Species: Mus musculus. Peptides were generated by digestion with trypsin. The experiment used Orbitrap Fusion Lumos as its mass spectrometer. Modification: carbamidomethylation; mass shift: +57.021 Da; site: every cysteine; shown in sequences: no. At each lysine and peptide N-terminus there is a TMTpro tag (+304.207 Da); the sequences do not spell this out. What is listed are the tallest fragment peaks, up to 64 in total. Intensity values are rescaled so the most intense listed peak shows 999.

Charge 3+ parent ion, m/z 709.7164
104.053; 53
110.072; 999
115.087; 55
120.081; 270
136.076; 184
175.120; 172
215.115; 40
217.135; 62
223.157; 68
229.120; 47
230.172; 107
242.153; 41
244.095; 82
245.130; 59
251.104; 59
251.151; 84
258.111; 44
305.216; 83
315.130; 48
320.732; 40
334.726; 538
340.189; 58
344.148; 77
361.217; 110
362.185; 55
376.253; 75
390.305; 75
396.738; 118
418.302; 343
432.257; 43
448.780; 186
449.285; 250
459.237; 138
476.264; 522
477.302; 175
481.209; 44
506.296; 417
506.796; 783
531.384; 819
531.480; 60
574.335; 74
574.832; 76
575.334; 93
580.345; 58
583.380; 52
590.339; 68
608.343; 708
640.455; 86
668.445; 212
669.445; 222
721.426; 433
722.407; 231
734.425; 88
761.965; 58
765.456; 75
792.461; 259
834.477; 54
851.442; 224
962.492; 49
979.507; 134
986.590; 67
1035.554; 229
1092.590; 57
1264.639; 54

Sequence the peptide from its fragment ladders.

The precursor is at m/z 709.7164, its charge is 3+, and its neutral mass is 2126.127 Da.

With water plus a proton (19.018) as the starting point, the y ladder from the C-terminus reads:
y1 175.120: +156.102 = R
y 476.264: +301.144 = a gap of unknown composition
y 575.334: +99.070 = V
y 722.407: +147.073 = F
y 851.442: +129.035 = E
y 979.507: +128.065 = Q
y 1092.590: +113.083 = L/I
y 1264.639: +172.049 = a gap that could be D + G
How far from the last y ion to MH+? 862.50 = a gap of unknown composition

In the b series, reading runs from the N-terminus and begins at a proton (1.007):
b1 376.253: +375.246 = A with the terminal +304.21
b2 477.302: +101.049 = T
b3 608.343: +131.041 = M
b4 721.426: +113.083 = L/I
b5 792.461: +71.035 = A
b 1035.554: +243.093 = a gap that could be D + Q, or E + N, or G + W

Between the cleavages of b 792.461 and y 1264.639, by the precursor mass: 71.04 = A

Sequence with mass gaps: ATMLAA[172.049 Da]LQEFV[301.144 Da]R. Read L as L or I.

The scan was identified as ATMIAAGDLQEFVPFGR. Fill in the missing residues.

172.049 = GD (calculated 172.048)
301.144 = PFG (calculated 301.143)
Peptide mass: 2126.116 Da (calculated).

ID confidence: very strong
Fragment annotation:
- y1+, 175.120
- y4+, 476.264
- y5+, 575.334
- y6+, 722.407
- y7+, 851.442
- y8+, 979.507
- y9+, 1092.590
- y11+, 1264.639
- b1+, 376.253
- b2+, 477.302
- b3+, 608.343
- b4+, 721.426
- b5+, 792.461
- b8+, 1035.554
- y2-NH3+, 215.115
- y3-NH3+, 362.185
- y4-NH3+, 459.237
- a3+, 580.345
- internal AGD, 244.095
- internal AAGD, 315.130
- imm M, 104.053
- imm F, 120.081
- tag ion, 305.216